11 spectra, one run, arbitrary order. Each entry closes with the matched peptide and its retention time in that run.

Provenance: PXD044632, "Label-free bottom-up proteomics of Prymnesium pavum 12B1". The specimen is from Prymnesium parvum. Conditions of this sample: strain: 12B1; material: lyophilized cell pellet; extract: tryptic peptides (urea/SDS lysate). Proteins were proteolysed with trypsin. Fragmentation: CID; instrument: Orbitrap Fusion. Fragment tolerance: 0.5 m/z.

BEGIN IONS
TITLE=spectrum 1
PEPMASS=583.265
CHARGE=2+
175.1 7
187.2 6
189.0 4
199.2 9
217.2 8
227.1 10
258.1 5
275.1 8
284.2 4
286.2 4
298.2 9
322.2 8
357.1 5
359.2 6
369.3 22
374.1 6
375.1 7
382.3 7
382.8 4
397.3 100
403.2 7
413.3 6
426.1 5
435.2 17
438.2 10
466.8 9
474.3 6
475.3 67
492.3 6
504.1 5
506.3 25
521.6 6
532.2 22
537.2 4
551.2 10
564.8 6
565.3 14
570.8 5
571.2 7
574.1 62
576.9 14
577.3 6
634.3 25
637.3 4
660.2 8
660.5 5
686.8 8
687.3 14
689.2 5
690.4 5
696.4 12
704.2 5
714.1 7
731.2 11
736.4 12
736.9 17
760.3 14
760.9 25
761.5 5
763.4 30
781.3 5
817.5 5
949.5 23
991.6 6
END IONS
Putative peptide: SEWEQALM[+15.9949]R [99%]
Peak annotations: y7++ (475.3) | prec-H2O++ (574.1) | y6 (763.4) | y4 (506.3) | y5 (634.3) | y7 (949.5) | b4 (532.2) | y3 (435.2) | b6 (731.2) | b2-H2O (199.2) | y2 (322.2) | b2 (217.2) | b5 (660.2) | b3 (403.2) | y1 (175.1) | y6++ (382.3) | b8 (991.6) | a2 (189.0)
tR = 66.4 min

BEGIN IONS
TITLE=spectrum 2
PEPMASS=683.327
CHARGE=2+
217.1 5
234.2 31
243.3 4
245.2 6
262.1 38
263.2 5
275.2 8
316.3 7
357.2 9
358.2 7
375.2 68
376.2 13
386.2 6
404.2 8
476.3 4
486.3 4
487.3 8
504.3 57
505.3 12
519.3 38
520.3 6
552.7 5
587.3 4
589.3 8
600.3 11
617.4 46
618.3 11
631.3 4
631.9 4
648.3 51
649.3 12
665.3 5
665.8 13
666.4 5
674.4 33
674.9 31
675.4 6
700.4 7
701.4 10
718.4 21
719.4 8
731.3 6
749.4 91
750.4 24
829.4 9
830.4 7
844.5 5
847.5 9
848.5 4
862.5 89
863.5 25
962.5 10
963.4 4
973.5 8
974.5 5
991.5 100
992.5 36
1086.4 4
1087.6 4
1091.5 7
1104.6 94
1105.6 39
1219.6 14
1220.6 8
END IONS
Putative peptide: NFLELTEDEQK [99%]
Peak annotations: y8 (991.5) | y9 (1104.6) | y6 (749.4) | y7 (862.5) | b3 (375.2) | b4 (504.3) | y5 (648.3) | b5 (617.4) | y9 M+1 (1105.6) | b2 (262.1) | y4 (519.3) | y8 M+1 (992.5) | prec-H2O++ (674.4) | a2 (234.2) | y7 M+1 (863.5) | y6 M+1 (750.4) | b6 (718.4) | b10 (1219.6) | b3 M+1 (376.2) | b4 M+1 (505.3) | y5 M+1 (649.3) | b5 M+1 (618.3) | b5-NH3 (600.3) | b8 (962.5) | b6-NH3 (701.4) | b7 (847.5) | b3-H2O (357.2) | b7-H2O (829.4) | b4-NH3 (487.3) | b10 M+1 (1220.6) | b6 M+1 (719.4) | a5 (589.3) | y3 (404.2) | y2 (275.2) | y8-H2O (973.5) | b9 (1091.5) | b6-H2O (700.4) | y6-H2O (731.3) | b2-NH3 (245.2) | y3-H2O (386.2) | y4 M+1 (520.3) | y9++ (552.7) | y7-H2O (844.5) | b7 M+1 (848.5) | b4-H2O (486.3) | b8 M+1 (963.4) | y5-NH3 (631.3) | a4 (476.3)
tR = 79.5 min

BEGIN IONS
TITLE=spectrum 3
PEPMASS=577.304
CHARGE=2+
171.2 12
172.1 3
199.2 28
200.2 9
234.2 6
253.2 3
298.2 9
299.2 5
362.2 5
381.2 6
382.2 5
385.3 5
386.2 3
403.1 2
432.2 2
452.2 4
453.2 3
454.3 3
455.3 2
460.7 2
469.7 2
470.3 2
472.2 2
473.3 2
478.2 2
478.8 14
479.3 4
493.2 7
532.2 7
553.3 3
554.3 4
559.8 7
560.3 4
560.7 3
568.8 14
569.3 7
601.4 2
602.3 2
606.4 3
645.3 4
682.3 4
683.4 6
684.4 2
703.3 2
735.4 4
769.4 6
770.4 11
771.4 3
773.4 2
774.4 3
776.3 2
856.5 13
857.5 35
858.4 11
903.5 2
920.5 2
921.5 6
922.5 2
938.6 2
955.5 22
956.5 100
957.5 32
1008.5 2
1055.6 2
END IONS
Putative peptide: VVVSSETAFSK [99%]
Peak annotations: b2 (199.2) | y9 (955.5) | y8 (856.5) | a2 (171.2) | b3 (298.2) | y3 (381.2) | y7 (769.4) | y2 (234.2) | b4 (385.3) | y4 (452.2) | y6 (682.3) | y5 (553.3) | y9-NH3 (938.6) | b8 (773.4) | b6 (601.4) | b9 (920.5) | b5 (472.2)
tR = 47.2 min

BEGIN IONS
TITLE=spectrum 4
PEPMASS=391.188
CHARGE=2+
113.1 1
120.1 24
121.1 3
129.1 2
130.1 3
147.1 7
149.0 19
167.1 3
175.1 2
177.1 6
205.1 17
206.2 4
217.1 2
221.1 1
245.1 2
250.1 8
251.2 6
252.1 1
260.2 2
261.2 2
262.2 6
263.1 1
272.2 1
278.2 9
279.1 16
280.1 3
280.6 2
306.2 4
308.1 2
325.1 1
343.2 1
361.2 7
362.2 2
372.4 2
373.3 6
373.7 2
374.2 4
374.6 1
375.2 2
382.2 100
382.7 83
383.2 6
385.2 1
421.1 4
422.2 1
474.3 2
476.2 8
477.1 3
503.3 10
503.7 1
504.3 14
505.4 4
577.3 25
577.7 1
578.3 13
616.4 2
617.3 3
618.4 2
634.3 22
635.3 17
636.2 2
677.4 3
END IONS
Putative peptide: FGTDVDK [99%]
Peak annotations: prec-H2O++ (382.2) | y5 (577.3) | y6 (634.3) | b2 (205.1) | a3 (278.2) | y4 (476.2) | y3 (361.2) | y1 (147.1) | a2 (177.1) | y2 (262.2) | b3 (306.2) | b4 (421.1) | y1-NH3 (130.1) | y4 M+1 (477.1) | y3 M+1 (362.2) | y1-H2O (129.1) | b4 M+1 (422.2)
tR = 22.9 min

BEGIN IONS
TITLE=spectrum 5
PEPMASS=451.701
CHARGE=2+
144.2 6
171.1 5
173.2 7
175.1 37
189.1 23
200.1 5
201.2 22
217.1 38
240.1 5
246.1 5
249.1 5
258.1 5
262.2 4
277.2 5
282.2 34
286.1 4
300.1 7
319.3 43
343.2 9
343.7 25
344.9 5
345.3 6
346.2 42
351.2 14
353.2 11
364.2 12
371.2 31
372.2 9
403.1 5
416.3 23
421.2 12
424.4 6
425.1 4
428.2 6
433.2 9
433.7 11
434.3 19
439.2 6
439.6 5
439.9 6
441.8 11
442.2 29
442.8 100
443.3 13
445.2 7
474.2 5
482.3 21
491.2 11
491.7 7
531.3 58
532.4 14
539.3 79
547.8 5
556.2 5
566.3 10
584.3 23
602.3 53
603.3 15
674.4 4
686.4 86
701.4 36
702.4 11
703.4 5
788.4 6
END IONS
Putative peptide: DTFGYGSR [99%]
Peak annotations: prec-H2O++ (442.8) | y6 (686.4) | y5 (539.3) | y3 (319.3) | b3-H2O (346.2) | b2 (217.1) | y1 (175.1) | y6++ (343.7) | b5 (584.3) | a2 (189.1) | y4 (482.3) | b4 (421.2) | b3 (364.2) | b5-H2O (566.3) | b4-H2O (403.1) | y2 (262.2)
tR = 41.0 min

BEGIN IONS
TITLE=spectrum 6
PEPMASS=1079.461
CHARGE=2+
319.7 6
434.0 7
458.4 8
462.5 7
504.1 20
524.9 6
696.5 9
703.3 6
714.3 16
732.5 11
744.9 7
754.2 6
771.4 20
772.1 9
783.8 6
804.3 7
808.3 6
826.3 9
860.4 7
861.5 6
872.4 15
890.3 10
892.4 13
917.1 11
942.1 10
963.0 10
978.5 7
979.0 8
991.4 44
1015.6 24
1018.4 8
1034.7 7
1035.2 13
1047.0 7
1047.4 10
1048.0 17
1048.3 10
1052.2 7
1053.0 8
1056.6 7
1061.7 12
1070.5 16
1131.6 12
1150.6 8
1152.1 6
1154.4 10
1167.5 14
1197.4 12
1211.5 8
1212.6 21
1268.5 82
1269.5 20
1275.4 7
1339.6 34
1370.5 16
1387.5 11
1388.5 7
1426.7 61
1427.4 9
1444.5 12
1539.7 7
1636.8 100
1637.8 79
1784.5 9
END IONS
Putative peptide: TTTAM[+15.9949]PLSAGGYGYGM[+15.9949]DNYR [99%]
Peak annotations: y15 (1636.8) | y11 (1268.5) | y15 M+1 (1637.8) | y13 (1426.7) | y8 (991.4) | y12 (1339.6) | b5-H2O (504.1) | y11 M+1 (1269.5) | y6 (771.4) | y5 or b7-H2O (714.3) | prec-H2O++ (1070.5) | b9-H2O (872.4) | b12 (1167.5) | y16++ (892.4) | b15 (1444.5) | b14 (1387.5) | b7 (732.5) | b9 (890.3) | y9 (1154.4) | y10 (1211.5) | y14 (1539.7) | y18++ (978.5) | b14 M+1 (1388.5) | y6-NH3 (754.2)
tR = 68.5 min

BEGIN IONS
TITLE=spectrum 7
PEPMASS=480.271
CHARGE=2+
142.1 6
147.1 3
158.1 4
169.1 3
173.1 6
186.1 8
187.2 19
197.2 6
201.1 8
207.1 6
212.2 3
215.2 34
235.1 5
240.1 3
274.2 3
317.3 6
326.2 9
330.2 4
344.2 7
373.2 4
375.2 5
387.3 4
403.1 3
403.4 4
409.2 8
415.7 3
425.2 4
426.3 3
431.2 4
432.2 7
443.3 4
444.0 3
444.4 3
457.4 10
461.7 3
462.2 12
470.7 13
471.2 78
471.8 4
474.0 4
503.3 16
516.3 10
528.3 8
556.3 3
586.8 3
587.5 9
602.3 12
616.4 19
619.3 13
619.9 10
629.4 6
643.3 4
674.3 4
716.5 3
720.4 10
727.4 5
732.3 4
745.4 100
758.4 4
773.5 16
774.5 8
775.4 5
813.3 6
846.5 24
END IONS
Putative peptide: ITELADGIK [99%]
Peak annotations: y7 (745.4) | prec-H2O++ (471.2) | b2 (215.2) | y8 (846.5) | a2 (187.2) | y6 (616.4) | y5 (503.3) | b4 (457.4) | b3-H2O (326.2) | b5 (528.3) | y4 (432.2) | b3 (344.2) | y3 (317.3) | b2-H2O (197.2) | y7-H2O (727.4) | b6 (643.3) | y1 (147.1)
tR = 50.8 min

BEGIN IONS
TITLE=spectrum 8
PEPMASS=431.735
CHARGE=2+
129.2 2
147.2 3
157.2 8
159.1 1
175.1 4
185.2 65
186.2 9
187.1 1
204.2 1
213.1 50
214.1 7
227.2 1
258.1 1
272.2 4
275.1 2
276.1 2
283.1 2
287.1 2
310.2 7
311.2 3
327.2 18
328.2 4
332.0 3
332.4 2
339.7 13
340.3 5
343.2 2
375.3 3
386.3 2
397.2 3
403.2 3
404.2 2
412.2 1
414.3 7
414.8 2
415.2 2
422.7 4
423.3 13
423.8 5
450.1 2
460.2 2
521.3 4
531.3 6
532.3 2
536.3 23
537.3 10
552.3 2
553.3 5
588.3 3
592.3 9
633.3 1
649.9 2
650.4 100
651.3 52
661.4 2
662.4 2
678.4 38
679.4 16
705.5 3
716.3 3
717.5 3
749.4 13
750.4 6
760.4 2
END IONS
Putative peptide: IVNPEYK [99%]
Peak annotations: y5 (650.4) | a2 (185.2) | y5 M+1 (651.3) | b2 (213.1) | y4 (536.3) | b3 (327.2) | y6 (749.4) | y4 M+1 (537.3) | y6 M+1 (750.4) | b5 (553.3) | prec-H2O++ (422.7) | y1 (147.2) | b6 (716.3) | y6++ (375.3)
tR = 27.3 min

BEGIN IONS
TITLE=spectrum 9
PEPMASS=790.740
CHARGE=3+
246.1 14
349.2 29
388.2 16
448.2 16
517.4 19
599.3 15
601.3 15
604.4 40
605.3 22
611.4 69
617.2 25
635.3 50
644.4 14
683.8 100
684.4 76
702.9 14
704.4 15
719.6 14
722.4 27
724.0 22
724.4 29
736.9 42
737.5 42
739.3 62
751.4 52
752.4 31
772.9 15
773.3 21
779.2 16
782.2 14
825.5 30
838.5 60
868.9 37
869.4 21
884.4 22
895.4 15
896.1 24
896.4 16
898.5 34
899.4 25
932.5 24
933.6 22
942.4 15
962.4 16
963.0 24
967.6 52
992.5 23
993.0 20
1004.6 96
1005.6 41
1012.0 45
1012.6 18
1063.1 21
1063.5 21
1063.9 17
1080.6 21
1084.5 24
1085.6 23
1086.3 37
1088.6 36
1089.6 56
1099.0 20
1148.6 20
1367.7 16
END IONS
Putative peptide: SLPLRPAPTAPGGADAFFSEAAAR [99%]
Peak annotations: y14++ (683.8) | b10 (1004.6) | b23-H2O++ (1089.6) | y7 (751.4) | y13++ (635.3) | b16++ (736.9) | b10 M+1 (1005.6) | y6 (604.4) | y8 (898.5) | y7 M+1 (752.4) | y22+++ (724.4) | y8 M+1 (899.4) | y10 (1084.5) | b20++ (992.5) | b18++ (884.4) | b22++ (1063.5) | b23++ (1099.0) | y5 (517.4) | y4 (388.2) | y2 (246.1) | y15++ (719.6)
tR = 89.7 min

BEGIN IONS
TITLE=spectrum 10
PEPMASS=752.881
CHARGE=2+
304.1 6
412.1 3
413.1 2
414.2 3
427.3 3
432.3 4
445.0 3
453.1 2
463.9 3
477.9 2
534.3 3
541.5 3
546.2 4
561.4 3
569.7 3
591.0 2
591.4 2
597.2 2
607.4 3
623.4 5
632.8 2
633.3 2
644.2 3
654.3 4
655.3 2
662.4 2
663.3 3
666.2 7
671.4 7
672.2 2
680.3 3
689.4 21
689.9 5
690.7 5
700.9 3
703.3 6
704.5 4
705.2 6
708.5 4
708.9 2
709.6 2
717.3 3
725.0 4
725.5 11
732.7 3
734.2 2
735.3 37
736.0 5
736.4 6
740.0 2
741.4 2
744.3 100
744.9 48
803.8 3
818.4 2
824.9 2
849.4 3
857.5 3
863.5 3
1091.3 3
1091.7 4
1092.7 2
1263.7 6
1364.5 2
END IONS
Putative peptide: QIGDATTEKEKER [99%]
Peak annotations: prec-H2O++ (744.3) | y5 (689.4) | y5-H2O (671.4) | y11 (1263.7) | y2 (304.1) | y9 (1091.7) | y3 (432.3) | y4 (561.4) | b4 (414.2) | y6 (818.4) | y9 M+1 (1092.7)
tR = 11.0 min

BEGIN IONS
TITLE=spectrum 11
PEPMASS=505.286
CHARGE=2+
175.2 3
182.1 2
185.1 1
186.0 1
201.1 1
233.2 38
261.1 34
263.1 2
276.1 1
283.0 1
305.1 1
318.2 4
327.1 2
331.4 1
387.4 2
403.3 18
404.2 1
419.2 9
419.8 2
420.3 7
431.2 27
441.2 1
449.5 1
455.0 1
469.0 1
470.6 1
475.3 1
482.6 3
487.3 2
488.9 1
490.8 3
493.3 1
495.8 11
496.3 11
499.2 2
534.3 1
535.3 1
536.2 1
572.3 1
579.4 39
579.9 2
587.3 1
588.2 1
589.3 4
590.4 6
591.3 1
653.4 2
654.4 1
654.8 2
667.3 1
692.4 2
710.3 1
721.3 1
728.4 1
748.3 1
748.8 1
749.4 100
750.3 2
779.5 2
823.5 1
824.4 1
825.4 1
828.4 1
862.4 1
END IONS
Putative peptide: FIGIPTSFK [98%]
Peak annotations: y7 (749.4) | y5 (579.4) | a2 (233.2) | b2 (261.1) | b4 (431.2) | a4 (403.3) | prec-H2O++ (496.3) | b3 (318.2) | y7 M+1 (750.3)
tR = 88.1 min